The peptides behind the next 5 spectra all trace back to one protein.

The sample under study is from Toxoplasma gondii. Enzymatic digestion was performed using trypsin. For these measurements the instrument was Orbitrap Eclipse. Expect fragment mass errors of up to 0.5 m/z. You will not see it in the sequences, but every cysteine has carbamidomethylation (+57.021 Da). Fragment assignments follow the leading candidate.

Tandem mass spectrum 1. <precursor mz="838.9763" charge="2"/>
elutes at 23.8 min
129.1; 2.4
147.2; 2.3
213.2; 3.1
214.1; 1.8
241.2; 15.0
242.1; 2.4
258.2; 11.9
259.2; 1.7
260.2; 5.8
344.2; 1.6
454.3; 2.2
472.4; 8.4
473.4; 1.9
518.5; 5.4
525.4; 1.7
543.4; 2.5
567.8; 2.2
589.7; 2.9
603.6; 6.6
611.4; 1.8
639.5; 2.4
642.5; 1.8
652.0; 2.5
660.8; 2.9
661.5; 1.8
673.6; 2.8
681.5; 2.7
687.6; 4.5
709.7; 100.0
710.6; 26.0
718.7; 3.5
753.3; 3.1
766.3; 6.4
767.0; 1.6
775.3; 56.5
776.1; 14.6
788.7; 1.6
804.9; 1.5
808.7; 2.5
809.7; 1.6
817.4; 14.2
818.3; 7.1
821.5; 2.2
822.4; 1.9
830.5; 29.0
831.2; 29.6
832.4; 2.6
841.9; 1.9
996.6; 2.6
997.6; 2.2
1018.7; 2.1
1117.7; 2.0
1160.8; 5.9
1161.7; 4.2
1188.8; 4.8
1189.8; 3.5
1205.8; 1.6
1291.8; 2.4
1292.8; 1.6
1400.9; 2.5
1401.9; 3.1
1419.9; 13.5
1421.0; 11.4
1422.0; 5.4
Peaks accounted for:
- 147.2: y1
- 260.2: y2
- 472.4: y4
- 543.4: y5
- 642.5: y6
- 996.6: y10
- 1419.9: y14
- 258.2: b2
- 681.5: b6
- 1205.8: b12
- 709.7: b14^2+
- 129.1: y1-18
- 454.3: y4-18
- 1401.9: y14-18
- 241.2: b2-17
- 1018.7: b10-17
- 1188.8: b12-17
- 1400.9: b14-17
- 821.5: a8
- 473.4: y4 iso1
- 1189.8: b12-17 iso1
- 1421.0: y14 iso1
Top hit: TRPIGRPAGEVAPDLK
Match confidence: 99%

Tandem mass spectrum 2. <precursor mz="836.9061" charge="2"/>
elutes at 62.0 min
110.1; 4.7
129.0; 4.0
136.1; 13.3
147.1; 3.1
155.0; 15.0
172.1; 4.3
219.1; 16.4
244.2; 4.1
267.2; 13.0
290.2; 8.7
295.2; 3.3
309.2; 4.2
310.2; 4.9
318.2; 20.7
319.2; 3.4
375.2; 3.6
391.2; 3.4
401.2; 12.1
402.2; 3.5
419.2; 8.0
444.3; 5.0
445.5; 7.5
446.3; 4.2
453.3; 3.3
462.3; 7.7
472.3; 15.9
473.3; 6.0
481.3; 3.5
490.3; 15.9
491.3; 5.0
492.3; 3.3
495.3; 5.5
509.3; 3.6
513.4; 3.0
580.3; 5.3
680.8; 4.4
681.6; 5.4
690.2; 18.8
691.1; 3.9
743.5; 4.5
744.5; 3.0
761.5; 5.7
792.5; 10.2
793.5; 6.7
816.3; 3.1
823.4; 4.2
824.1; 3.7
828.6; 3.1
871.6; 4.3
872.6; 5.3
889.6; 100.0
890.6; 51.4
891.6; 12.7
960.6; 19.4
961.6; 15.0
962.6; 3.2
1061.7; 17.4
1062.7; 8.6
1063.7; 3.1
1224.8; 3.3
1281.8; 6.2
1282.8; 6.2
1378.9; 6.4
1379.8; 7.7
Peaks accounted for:
- 147.1: y1
- 310.2: y2
- 495.3: y4
- 792.5: y7
- 889.6: y8
- 445.5: y8^2+
- 960.6: y9
- 1061.7: y10
- 1224.8: y11
- 1281.8: y12
- 1378.9: y13
- 690.2: y13^2+
- 295.2: b2
- 871.6: y8-18
- 872.6: y8-17
- 375.2: b3-17
- 267.2: a2
- 793.5: y7 iso1
- 890.6: y8 iso1
- 961.6: y9 iso1
- 1062.7: y10 iso1
- 1282.8: y12 iso1
Top hit: YMPGYTAPPSLNAYK
Match confidence: 99%

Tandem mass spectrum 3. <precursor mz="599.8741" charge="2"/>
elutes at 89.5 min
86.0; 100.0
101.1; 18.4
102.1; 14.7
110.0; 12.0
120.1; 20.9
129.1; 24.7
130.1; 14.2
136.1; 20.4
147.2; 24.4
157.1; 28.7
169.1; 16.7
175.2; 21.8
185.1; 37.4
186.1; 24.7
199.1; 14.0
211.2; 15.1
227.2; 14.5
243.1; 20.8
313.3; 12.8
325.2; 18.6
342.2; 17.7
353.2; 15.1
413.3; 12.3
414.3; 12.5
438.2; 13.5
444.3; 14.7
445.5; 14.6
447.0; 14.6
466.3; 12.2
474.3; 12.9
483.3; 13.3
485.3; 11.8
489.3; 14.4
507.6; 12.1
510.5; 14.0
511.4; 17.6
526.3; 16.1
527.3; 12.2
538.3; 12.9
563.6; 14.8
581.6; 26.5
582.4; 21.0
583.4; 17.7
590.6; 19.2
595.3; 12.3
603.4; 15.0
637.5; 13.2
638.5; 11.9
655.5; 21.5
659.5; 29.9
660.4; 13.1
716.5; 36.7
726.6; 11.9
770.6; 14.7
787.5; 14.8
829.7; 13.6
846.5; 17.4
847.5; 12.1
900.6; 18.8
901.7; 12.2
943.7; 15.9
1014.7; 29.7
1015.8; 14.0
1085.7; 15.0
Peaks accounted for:
- 147.2: y1
- 474.3: y4
- 603.4: y5
- 716.5: y6
- 829.7: y7
- 943.7: y8
- 1014.7: y9
- 1085.7: y10
- 185.1: b2
- 483.3: b5
- 129.1: y1-18
- 353.2: b4-17
- 466.3: b5-17
- 157.1: a2
- 342.2: a4
- 1015.8: y9 iso1
Top hit: LAANLLELLTK
Match confidence: 99%

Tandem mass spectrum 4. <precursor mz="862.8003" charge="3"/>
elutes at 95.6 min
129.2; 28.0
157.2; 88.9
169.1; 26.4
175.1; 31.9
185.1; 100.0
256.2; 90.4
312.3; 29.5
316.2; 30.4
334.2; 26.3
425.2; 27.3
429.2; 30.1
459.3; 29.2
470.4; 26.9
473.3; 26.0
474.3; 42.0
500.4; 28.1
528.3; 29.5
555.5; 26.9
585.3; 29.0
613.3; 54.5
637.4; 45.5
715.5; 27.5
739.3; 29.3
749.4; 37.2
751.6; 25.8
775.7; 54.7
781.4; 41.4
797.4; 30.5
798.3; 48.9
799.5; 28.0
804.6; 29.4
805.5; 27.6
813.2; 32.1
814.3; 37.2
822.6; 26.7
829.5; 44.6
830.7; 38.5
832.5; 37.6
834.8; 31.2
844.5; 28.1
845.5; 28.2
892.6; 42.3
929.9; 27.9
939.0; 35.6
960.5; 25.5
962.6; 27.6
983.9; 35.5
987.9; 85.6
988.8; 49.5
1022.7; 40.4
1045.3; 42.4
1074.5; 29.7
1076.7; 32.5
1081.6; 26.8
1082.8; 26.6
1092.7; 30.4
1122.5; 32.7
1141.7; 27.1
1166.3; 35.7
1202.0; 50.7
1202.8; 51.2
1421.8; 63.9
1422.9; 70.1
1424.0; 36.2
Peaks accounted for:
- 175.1: y1
- 474.3: y4
- 637.4: y5
- 892.6: y8
- 1092.7: y10
- 1421.8: y13
- 775.7: y14^2+
- 939.0: y17^2+
- 987.9: y18^2+
- 1045.3: y19^2+
- 1166.3: y21^2+
- 1202.0: y22^2+
- 185.1: b2
- 256.2: b3
- 613.3: b6
- 1074.5: y10-18
- 1076.7: b21-18^2+
- 470.4: a5
- 585.3: a6
- 157.2: a2 or y1-18
- 1422.9: y13 iso1
Top hit: AIALEDPTIIKPTMAEAALYGLER
Match confidence: 99%

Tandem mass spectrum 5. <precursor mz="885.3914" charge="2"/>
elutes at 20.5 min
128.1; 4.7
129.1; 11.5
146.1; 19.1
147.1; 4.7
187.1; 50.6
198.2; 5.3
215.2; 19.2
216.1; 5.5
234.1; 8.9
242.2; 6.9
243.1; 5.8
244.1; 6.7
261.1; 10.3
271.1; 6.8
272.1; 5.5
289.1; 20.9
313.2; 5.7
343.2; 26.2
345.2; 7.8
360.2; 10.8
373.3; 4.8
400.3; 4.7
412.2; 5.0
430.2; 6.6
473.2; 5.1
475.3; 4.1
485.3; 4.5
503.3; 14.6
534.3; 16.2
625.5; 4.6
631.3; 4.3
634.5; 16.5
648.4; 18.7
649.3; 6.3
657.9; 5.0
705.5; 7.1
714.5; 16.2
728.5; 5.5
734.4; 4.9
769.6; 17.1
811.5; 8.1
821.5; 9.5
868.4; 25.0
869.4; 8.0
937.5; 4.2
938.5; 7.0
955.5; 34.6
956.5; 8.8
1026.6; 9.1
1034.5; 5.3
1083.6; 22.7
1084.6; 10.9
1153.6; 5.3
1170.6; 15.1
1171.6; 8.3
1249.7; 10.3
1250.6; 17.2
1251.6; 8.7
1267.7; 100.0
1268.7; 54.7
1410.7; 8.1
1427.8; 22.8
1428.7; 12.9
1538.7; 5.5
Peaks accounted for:
- 234.1: y2
- 534.3: y5
- 648.4: y6
- 811.5: y7
- 868.4: y8
- 955.5: y9
- 1026.6: y10
- 1083.6: y11
- 1170.6: y12
- 1267.7: y13
- 634.5: y13^2+
- 1427.8: y14
- 714.5: y14^2+
- 215.2: b2
- 343.2: b3
- 503.3: b4
- 345.2: y3-18
- 631.3: y6-17
- 937.5: y9-18
- 938.5: y9-17
- 1153.6: y12-17
- 1249.7: y13-18
- 1250.6: y13-17
- 625.5: y13-18^2+
- 1410.7: y14-17
- 705.5: y14-18^2+
- 1538.7: y15-17
- 769.6: y15-18^2+
- 198.2: b2-17
- 485.3: b4-18
- 187.1: a2
- 475.3: a4
- 649.3: y6 iso1
- 869.4: y8 iso1
- 956.5: y9 iso1
- 1084.6: y11 iso1
- 1171.6: y12 iso1
- 1251.6: y13-17 iso1
- 1268.7: y13 iso1
- 1428.7: y14 iso1
Top hit: TLQCPSGASGYNGNESK
Match confidence: 99%

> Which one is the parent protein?
Uncharacterized protein (TGME49_291880, S8EXB5).

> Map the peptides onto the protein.
YMPGYTAPPSLNAYK (39-53), LAANLLELLTK (119-129), TLQCPSGASGYNGNESK (166-182), TRPIGRPAGEVAPDLK (183-198), AIALEDPTIIKPTMAEAALYGLER (280-303).

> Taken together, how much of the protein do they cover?
Sequence coverage: 83/783 residues, 11%.